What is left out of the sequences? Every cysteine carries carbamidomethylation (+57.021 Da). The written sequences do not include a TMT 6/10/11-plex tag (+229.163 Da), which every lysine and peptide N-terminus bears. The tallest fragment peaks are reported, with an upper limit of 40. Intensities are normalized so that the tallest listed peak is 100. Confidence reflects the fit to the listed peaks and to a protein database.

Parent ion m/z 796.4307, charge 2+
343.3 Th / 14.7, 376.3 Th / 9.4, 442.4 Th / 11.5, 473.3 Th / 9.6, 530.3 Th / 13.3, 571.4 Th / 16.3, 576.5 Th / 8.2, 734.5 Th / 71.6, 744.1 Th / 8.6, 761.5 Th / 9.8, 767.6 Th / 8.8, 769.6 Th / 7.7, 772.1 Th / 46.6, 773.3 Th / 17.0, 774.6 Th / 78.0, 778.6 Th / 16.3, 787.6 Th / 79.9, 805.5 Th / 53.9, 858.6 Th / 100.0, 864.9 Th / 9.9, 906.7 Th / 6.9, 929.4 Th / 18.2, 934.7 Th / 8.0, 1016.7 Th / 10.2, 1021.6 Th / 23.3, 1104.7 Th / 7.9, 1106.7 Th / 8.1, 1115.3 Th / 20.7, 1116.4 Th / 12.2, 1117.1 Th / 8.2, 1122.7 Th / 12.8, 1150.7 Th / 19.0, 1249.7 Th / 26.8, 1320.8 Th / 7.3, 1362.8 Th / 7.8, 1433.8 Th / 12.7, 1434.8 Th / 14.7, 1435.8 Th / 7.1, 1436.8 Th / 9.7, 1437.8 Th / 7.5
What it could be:
  LVETDFSTPTPR - 99%
Modifications: only the fixed ones; Molecular formula: C68[13C]4H115N16[15N]O23; Theoretical neutral mass: 1590.8456 Da; Precursor mass error: +0.8 ppm; Explained intensity: 26%; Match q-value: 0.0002; Neutral mass: 1590.847 Da; Order taken from the database: E3-D5, S7-T8, P9-T10, P11-R12
Peak annotations: b_1 at 343.3, b_2 at 442.4, y_5 or b_3 at 571.4, b_5-H2O at 769.6, y_7 at 805.5, a_6 at 906.7, b_6 at 934.7, y_9 or b_7 at 1021.6, b_8-H2O at 1104.7, b_8 at 1122.7, y_10 at 1150.7, y_11 at 1249.7, b_10 at 1320.8

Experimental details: Organism of origin: Homo sapiens. Sample details: run type: fraction series; strain: Jurkat; material: cells; health: T-cell acute lymphoblastic leukemia cell line; time: 4 hours; tmt channels: vehicle (DMSO) x3, ALV1 1 µM, ALV2 1 µM; fraction: 16. Proteolysis: trypsin. The spectra come from Orbitrap Fusion Lumos, and fragmentation was by CID. The fragment scans are low resolution (about ±0.5 m/z).